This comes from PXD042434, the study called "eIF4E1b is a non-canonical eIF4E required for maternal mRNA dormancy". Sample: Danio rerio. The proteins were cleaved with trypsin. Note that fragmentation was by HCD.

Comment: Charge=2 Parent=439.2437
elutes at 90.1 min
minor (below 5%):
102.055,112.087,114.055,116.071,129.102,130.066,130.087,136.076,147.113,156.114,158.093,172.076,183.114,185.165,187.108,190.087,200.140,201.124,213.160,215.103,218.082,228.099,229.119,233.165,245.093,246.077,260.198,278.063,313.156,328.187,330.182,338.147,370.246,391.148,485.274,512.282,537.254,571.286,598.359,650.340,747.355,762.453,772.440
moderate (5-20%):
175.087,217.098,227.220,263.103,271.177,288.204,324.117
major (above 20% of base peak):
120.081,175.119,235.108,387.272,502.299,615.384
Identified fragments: 175.12 = y1 +R | 288.20 = y2 +L | 387.27 = y3 +V | 502.30 = y4 +D | 615.38 = y5 +I | 762.45 = y6 +F | 263.10 = b2 +DF | 158.09 = y1-NH3 | 271.18 = y2-NH3 | 370.25 = y3-NH3 | 485.27 = y4-NH3 | 598.36 = y5-NH3 | 245.09 = b2-H2O | 235.11 = a2 | 185.17 = internal-VL-CO | 187.11 = internal-DV-CO | 201.12 = internal-ID-CO | 213.16 = internal-VL | 215.10 = internal-DV | 229.12 = internal-ID | 328.19 = internal-IDV | 112.09 = immonium R-NH3 | 120.08 = immonium F
Leading candidate: DFIDVLR (0.99)
Mods: none | Chemical formula: C40H64N10O12 | Precursor error: +2.7 ppm | Intensity explained: 79% | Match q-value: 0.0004 | Protein: RRP15-like protein (rrp15, Q7ZV20) | Protein's organism: Danio rerio | Measured neutral mass: 876.473 Da | Order not fixed by the main ion series: none